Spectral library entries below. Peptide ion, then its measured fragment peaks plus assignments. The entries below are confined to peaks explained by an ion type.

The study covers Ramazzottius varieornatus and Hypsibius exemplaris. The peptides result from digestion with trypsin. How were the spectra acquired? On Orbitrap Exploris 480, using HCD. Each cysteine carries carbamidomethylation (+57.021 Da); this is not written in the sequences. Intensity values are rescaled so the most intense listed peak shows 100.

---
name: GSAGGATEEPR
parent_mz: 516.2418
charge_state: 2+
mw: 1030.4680
x: [117.066, 127.050, 129.066, 131.082, 141.066, 145.061, 159.076, 175.119, 186.087, 198.087, 212.103, 216.098, 230.113, 245.125, 255.109, 255.145, 257.124, 272.172, 273.119, 307.153, 312.131, 316.157, 330.139, 342.671, 371.181, 383.166, 399.692, 401.218, 435.208, 484.213, 507.236, 530.256, 613.291, 631.305, 684.329, 702.340, 741.355, 759.364, 798.374, 816.384, 887.423]
h: [8, 6, 9, 7, 4, 16, 5, 3, 11, 41, 2, 4, 2, 2, 4, 7, 4, 48, 7, 3, 4, 6, 3, 2, 9, 7, 7, 12, 4, 2, 6, 21, 3, 55, 2, 22, 3, 51, 4, 100, 22]
annotation: ["a(2)", "b(2)-H2O", "internal AG", "internal SA-CO", "internal SA-H2O", "b(2)", "internal SA", "y(1)", "internal AGG", "b(3)-H2O", "internal GAT-H2O", "b(3)", "internal GAT", "a(4)", "b(4)-H2O", "y(2)-NH3", "internal AGGA", "y(2)", "b(4)", "y(5)-H2O²⁺", "b(5)-H2O", "y(5)²⁺", "b(5)", "y(6)-H2O²⁺", "y(7)-H2O²⁺", "b(6)-H2O", "y(8)-H2O²⁺", "y(3)", "y(9)-H2O²⁺", "b(7)-H2O", "p-H2O²⁺", "y(4)", "y(5)-H2O", "y(5)", "y(6)-H2O", "y(6)", "y(7)-H2O", "y(7)", "y(8)-H2O", "y(8)", "y(9)"]
Certainty: very high, 99%

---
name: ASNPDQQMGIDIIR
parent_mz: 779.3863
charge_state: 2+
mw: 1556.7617
x: [175.118, 469.207, 516.311, 643.336, 686.421, 817.458, 945.522, 1073.583, 1285.661]
h: [30, 30, 27, 90, 79, 100, 43, 39, 90]
annotation: ["y(1)", "internal PDQQ", "y(4)", "y(11)²⁺", "y(6)", "y(7)", "y(8)", "y(9)", "y(11)"]
Certainty: very high, 99%